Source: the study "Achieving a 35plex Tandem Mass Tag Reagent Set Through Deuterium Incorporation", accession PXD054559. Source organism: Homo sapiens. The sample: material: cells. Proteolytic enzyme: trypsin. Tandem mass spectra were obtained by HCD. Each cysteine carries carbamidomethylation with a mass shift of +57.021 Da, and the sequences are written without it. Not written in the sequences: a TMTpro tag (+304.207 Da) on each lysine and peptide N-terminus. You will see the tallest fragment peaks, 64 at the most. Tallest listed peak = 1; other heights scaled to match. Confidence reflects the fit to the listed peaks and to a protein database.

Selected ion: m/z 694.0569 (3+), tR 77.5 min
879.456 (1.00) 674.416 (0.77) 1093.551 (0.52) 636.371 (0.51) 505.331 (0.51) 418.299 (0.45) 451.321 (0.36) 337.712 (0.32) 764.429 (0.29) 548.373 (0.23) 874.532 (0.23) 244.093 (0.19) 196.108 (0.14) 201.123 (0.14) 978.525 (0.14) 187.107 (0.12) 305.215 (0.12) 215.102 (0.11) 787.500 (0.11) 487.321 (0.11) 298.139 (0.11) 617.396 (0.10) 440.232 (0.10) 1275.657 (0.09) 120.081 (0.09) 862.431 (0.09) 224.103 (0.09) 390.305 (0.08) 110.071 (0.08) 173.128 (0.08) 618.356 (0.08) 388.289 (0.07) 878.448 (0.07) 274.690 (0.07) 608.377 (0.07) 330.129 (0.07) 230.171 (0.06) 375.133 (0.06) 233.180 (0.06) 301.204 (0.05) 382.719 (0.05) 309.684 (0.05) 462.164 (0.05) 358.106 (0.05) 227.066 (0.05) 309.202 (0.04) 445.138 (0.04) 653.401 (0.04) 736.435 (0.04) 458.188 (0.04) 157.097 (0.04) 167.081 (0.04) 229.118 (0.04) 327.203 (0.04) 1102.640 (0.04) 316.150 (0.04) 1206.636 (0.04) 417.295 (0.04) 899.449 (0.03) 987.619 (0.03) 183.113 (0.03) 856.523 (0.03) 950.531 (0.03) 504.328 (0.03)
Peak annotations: {"y1": 451.321, "y2": 548.373, "y2^2": 274.690, "y3": 617.396, "y3^2": 309.202, "y4": 674.416, "y4^2": 337.712, "y5": 787.500, "y6": 874.532, "y7": 987.619, "y8": 1102.640, "b1": 418.299, "b2": 505.331, "b3": 636.371, "b4": 764.429, "b5": 879.456, "b6": 978.525, "b7": 1093.551, "b8": 1206.636, "y6-H2O": 856.523, "b2-H2O": 487.321, "b3-H2O": 618.356, "b5-NH3": 862.431, "b9-H2O": 1275.657, "a1": 390.305, "a3": 608.377, "a4": 736.435, "a6": 950.531, "int(S(-h2o)P)": 167.081, "int(LS-CO)": 173.128, "int(LS-H2O)": 183.113, "int(DV-CO)": 187.107, "int(LS)": 201.123, "int(DV)": 215.102, "int(GS(-h2o)P)": 224.103, "int(DL)": 229.118, "int(QD)": 244.093, "int(DLS-H2O)": 298.139, "int(DLS)": 316.150, "int(DVD)": 330.129, "int(MQD)": 375.133, "int(QDVD)": 458.188, "int(SMQD)": 462.164, "tag ion": 305.215}
Top candidate: ISMQDVDLSLGS(-h2o)PK 0.90
Elemental formula: C79[13C]14H156N18[15N]4O28S
Theoretical neutral mass: 2079.1531 Da
Explained intensity: 87%
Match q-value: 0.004